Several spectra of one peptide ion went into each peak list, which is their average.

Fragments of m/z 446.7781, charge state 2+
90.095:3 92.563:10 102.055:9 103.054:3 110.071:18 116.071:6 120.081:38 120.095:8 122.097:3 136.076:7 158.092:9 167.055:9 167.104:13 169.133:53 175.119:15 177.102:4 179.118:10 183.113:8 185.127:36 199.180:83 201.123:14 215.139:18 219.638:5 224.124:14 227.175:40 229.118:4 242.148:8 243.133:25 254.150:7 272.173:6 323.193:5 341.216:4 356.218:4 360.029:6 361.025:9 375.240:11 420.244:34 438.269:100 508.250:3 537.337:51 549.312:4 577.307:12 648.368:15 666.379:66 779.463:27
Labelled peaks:
438.27 y4
199.18 a2
666.38 y6
537.34 y5
227.18 b2
185.13 y1
779.46 y7
243.13 internal LE
215.14 internal LE-CO
648.37 y6-H2O
201.12 internal EV-CO
102.06 imm. E
242.15 y2
254.15 internal PVG
219.64 y4 2+
229.12 internal EV
356.22 b3
341.22 y3
Interpretation: ILEVPVGR[+10.0083]
Probability: 99%
Molecular formula: C34[13C]6H71N7[15N]4O11
Backbone bonds with an ion: 7 of 7
Protein: ATP synthase subunit alpha (atpA, P0ABB0)
Order not shown by the fragments: none

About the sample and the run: The sample comes from Escherichia coli. Dissociation method: HCD.